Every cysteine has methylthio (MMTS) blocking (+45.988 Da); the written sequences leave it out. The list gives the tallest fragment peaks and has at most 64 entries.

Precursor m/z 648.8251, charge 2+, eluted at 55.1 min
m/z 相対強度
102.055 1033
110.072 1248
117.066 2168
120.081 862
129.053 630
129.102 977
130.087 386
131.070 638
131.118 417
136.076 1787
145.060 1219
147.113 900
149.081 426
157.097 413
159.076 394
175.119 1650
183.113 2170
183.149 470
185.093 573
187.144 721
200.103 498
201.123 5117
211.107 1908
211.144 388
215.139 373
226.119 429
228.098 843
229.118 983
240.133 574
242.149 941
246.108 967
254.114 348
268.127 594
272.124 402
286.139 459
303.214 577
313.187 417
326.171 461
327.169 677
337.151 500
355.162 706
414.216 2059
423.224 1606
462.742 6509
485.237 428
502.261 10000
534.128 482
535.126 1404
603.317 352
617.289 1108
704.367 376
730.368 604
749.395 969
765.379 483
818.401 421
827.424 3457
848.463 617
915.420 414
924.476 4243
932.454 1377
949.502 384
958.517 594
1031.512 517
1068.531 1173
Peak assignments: 102.055 is a1; 117.066 is internal GS-CO; 129.102 is internal VG-CO; 145.060 is internal GS; 157.097 is internal VG; 175.119 is y1; 183.149 is internal PL-CO; 185.093 is internal SP; 201.123 is a2; 211.107 is b2-H2O; 211.144 is internal PL; 229.118 is b2; 268.127 is b3-H2O; 286.139 is b3; 326.171 is internal PLD; 355.162 is b4-H2O; 414.216 is y7²⁺; 423.224 is internal PPLD; 462.742 is y8²⁺; 485.237 is y4-NH3; 502.261 is y4; 617.289 is y5; 730.368 is y6; 827.424 is y7; 924.476 is y8; 1068.531 is y10
First choice: EVGSPPLDPTER - 99%
PTMs: none | Monoisotopic mass: 1295.6357 Da | Precursor error: -0.1 ppm | Intensity explained: 65% | Cleavages seen: 8 of 11 | Observed mass: 1295.636 Da | Order not shown by the fragments: E1-V2, P9-E11

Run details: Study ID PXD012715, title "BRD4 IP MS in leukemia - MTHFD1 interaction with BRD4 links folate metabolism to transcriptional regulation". Sample organism: Homo sapiens. Recorded for this sample: material: nuclear extract of leukemia cells; extract: BRD4 immunopurification, on-bead digest. Protease: trypsin. For these measurements the instrument was Q Exactive and fragmentation was done by HCD.